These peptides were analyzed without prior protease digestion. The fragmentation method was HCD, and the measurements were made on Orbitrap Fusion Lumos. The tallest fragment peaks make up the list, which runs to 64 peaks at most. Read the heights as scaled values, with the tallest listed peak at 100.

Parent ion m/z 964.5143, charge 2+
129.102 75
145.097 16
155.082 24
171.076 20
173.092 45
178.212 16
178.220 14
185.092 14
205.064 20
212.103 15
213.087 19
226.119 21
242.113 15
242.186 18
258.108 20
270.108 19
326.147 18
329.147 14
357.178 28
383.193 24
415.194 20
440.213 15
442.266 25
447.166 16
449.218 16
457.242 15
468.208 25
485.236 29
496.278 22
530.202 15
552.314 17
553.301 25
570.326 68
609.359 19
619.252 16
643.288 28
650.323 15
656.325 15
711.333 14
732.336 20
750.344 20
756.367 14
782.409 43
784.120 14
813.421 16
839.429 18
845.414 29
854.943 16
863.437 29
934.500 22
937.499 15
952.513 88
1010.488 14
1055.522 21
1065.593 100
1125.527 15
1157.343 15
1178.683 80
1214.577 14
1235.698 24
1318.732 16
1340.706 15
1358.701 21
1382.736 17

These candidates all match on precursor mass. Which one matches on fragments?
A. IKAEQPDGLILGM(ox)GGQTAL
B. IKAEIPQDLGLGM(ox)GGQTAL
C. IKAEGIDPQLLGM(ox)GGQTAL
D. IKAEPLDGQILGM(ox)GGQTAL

Candidate A: IKAEQPDGLILGM(ox)GGQTAL. Count of matched b and y ions: 13 for A, 8 for B, 9 for C and 9 for D.

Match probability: 0.99
Fragment assignments: b10 = 1065.593, b9 = 952.513, b11 = 1178.683, b5 = 570.326, internal TA = 173.092, b7 = 782.409, y9 = 863.437, y9-H2O = 845.414, b4 = 442.266, b5-NH3 = 553.301, b12 = 1235.698, internal PDGL = 383.193, internal TA-H2O = 155.082, internal PDGLI = 496.278, b9-H2O = 934.500, internal QP = 226.119, y14 = 1358.701, internal GM(ox) = 205.064, y8-H2O = 732.336, internal EQ = 258.108, y8 = 750.344, internal PDG = 270.108, internal PD = 213.087, b12-H2O^2 = 609.359, b8 = 839.429, b2 = 242.186, b5-H2O = 552.314, b13 = 1382.736, internal TA-CO = 145.097, b13-CH4SO = 1318.732, b17-NH3^2 = 854.943, y14-H2O = 1340.706, internal KAEQ = 457.242, internal AEQ = 329.147, internal PD-CO = 185.092